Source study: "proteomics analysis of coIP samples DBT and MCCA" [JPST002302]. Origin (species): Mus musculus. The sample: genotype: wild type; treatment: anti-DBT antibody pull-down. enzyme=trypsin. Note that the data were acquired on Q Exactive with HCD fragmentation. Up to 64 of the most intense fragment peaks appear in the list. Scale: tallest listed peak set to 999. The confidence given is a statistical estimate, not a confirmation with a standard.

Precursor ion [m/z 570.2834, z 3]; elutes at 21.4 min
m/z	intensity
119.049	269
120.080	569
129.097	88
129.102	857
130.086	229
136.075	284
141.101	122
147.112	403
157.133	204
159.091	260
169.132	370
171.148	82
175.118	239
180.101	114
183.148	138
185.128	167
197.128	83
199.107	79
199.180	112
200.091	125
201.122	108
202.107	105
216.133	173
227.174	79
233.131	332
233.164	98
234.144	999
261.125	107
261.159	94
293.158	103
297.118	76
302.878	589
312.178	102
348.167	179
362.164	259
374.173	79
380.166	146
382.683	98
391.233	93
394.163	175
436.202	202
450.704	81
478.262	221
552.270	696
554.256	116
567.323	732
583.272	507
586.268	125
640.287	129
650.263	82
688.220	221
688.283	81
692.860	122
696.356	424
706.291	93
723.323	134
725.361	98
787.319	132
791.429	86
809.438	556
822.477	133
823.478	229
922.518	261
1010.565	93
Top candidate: M(+15.99)LM(+15.99)NQHILIFSDSK [99%]
PTMs: oxidation on M1 and oxidation on M3
Elemental formula: C74H121N19O23S2
Error: -2.4 ppm
Matched intensity: 46%
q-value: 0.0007
Protein match: [Pyruvate dehydrogenase (acetyl-transferring)] kinase isozyme 4, mitochondrial (Pdk4, O70571)
Species: Mus musculus
Residues whose order the peaks leave open: M1-L2, M3-Q5, S11-D12
What each peak is: 147.112 y1, 234.144 y2, 436.202 y4, 583.272 y5, 696.356 y6, 809.438 y7, 922.518 y8, 261.125 b2, 650.263 b5, 787.319 b6, 394.163 b6++, 450.704 b7++, 129.102 y1-H2O, 130.086 y1-NH3, 216.133 y2-H2O, 791.429 y7-H2O, 197.128 b2-CH4SO, 723.323 b6-CH4SO, 233.131 a2, 380.166 a3, 120.080 Imm-F